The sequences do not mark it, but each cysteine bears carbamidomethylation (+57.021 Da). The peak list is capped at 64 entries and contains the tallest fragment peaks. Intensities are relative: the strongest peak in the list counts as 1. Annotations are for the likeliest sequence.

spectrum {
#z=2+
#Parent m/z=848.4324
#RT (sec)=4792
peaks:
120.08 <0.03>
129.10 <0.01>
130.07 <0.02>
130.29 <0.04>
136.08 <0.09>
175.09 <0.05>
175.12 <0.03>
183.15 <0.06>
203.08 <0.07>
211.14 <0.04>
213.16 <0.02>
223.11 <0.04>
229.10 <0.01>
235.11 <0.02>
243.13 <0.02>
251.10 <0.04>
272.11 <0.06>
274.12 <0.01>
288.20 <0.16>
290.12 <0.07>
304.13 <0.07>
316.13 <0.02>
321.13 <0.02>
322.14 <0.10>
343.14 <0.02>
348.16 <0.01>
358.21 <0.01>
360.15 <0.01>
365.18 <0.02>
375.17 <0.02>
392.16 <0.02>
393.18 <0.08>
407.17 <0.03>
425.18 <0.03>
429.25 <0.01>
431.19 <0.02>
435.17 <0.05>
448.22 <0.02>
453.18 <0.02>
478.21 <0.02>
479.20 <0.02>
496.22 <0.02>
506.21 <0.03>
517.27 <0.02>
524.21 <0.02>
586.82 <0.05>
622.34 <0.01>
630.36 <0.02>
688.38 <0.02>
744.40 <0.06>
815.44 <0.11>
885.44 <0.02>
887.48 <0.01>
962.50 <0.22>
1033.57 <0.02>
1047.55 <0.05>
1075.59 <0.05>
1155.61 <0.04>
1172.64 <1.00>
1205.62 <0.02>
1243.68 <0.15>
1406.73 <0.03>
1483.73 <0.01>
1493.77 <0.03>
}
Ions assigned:
- y1 +R, 175.12
- y2 +L, 288.20
- y4 +ND, 517.27
- y5 +L, 630.36
- y6 +N, 744.40
- y7 +A, 815.44
- y8 +F, 962.50
- y9 +I, 1075.59
- y10 +P, 1172.64
- y10^2, 586.82
- y11 +A, 1243.68
- y11^2, 622.34
- y12 +Y, 1406.73
- y13 +S, 1493.77
- b2 +MA, 203.08
- b3 +S, 290.12
- b4 +Y, 453.18
- b5 +A, 524.21
- y10-17, 1155.61
- b3-18, 272.11
- b4-18, 435.17
- b5-18, 506.21
- a2, 175.09
- a4, 425.18
- a5, 496.22
- int(PI-28), 183.15
- int(PI), 211.14
- int(SY-28), 223.11
- int(YA), 235.11
- int(SY), 251.10
- int(ASY-18), 304.13
- int(ASY), 322.14
- int(PIF), 358.21
- int(ASYA), 393.18
- int(APIF), 429.25
- Imm-F, 120.08
- Imm-Y, 136.08
Matches: {"MASYAPIFANLNDLR": "99%"}
Theoretical neutral mass: 1694.8450 Da
Matched intensity: 85%
Bond coverage: 12 of 14
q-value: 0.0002
Organism: Segatella baroniae
Measured neutral mass: 1694.850 Da
Residues whose order the peaks leave open: M1-A2, N12-D13

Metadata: Sample origin: Segatella baroniae B14. The digestion used trypsin. Data were collected with HCD fragmentation on Q Exactive HF.